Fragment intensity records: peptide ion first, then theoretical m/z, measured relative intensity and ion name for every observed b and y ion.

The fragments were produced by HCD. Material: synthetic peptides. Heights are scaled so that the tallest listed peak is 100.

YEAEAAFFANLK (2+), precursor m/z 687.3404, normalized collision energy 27
147.113 / 4 y1 | 260.197 / 4 y2 | 293.113 / 100 b2 |
364.150 / 35 b3 | 370.211 / 1 y6++ | 374.240 / 10 y3 |
441.248 / 1 y8++ | 445.277 / 13 y4 | 493.193 / 13 b4 |
505.769 / 1 y9++ | 541.287 / 1 y10++ | 564.230 / 6 b5 |
592.345 / 23 y5 | 605.809 / 1 y11++ | 635.267 / 5 b6 |
739.414 / 37 y6 | 782.336 / 2 b7 | 810.451 / 46 y7 |
881.488 / 52 y8 | 929.404 / 1 b8 | 1000.441 / 1 b9 |
1010.531 / 27 y9 | 1081.568 / 84 y10 | 1114.484 / 1 b10 |
1210.610 / 8 y11 | 1227.568 / 1 b11

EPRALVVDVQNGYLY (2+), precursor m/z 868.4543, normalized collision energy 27
182.081 / 20 y1 | 295.165 / 100 y2 | 383.204 / 4 b3 |
440.748 / 7 b8++ | 454.241 / 4 b4 | 458.229 / 7 y3 |
490.282 / 13 b9++ | 554.311 / 20 b10++ | 567.325 / 21 b5 |
611.333 / 12 b11++ | 629.293 / 5 y5 | 639.844 / 81 b12++ |
666.393 / 52 b6 | 721.375 / 29 b13++ | 757.352 / 9 y6 |
765.462 / 74 b7 | 777.917 / 16 b14++ | 856.420 / 2 y7 |
880.489 / 62 b8 | 979.557 / 69 b9 | 1070.515 / 2 y9 |
1107.616 / 78 b10 | 1221.659 / 14 b11 | 1278.680 / 22 b12 |
1441.743 / 31 b13

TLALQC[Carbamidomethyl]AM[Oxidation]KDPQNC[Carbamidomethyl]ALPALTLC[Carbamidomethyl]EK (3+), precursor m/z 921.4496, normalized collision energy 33
147.113 / 3 y1 | 215.139 / 39 b2 | 286.176 / 47 b3 |
399.260 / 5 b4 | 436.186 / 17 y3 | 466.250 / 10 y8++ |
527.319 / 5 b5 | 549.270 / 13 y4 | 574.776 / 2 b10++ |
638.325 / 3 y11++ | 650.318 / 17 y5 | 687.331 / 4 b12++ |
687.349 / 4 b6 | 744.353 / 3 b13++ | 763.402 / 13 y6 |
807.903 / 3 y14++ | 824.368 / 3 b14++ | 834.439 / 9 y7 |
931.492 / 100 y8 | 1044.576 / 15 y9 | 1115.613 / 9 y10 |
1118.515 / 2 y19++ | 1148.544 / 14 b10 | 1275.644 / 5 y11 |
1373.655 / 3 b12 | 1389.687 / 5 y12 | 1614.798 / 5 y14

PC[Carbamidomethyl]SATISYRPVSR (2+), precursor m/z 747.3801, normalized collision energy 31
175.119 / 100 y1 | 258.091 / 54 b2 | 262.151 / 10 y2 |
345.123 / 16 b3 | 416.160 / 22 b4 | 458.272 / 57 y4 |
517.208 / 13 b5 | 618.838 / 21 y11++ | 630.292 / 9 b6 |
698.854 / 42 y12++ | 864.469 / 14 y7 | 1036.488 / 26 b9 |
1078.600 / 12 y9 | 1236.670 / 11 y11 | 1319.641 / 32 b12

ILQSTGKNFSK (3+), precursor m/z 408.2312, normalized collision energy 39
147.113 / 88 y1 | 227.175 / 19 b2 | 234.145 / 93 y2 |
340.690 / 10 y6++ | 381.213 / 57 y3 | 391.214 / 22 y7++ |
434.730 / 8 y8++ | 495.256 / 100 y4 | 623.351 / 24 y5 |
680.373 / 73 y6 | 781.420 / 54 y7 | 868.452 / 96 y8

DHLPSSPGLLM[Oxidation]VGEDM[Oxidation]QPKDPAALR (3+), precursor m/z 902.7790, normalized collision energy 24
175.119 / 2 y1 | 253.093 / 52 b2 | 288.203 / 1 y2 |
366.177 / 95 b3 | 434.256 / 2 y8++ | 463.230 / 1 b4 |
527.330 / 29 y5 | 550.262 / 1 b5 | 571.803 / 5 y10++ |
629.316 / 2 y11++ | 637.294 / 6 b6 | 642.357 / 2 y6 |
722.348 / 2 y13++ | 771.883 / 1 y14++ | 845.400 / 2 y15++ |
867.505 / 3 y8 | 986.995 / 1 y18++ | 995.563 / 1 y9 |
1017.536 / 1 b10 | 1035.522 / 19 y19++ | 1079.038 / 4 y20++ |
1090.504 / 10 b20++ | 1122.554 / 4 y21++ | 1142.599 / 3 y10 |
1171.080 / 100 y22++ | 1227.622 / 12 y23++ | 1257.626 / 1 y11 |
1263.640 / 1 b12 | 1443.690 / 1 y13 | 1564.731 / 2 b15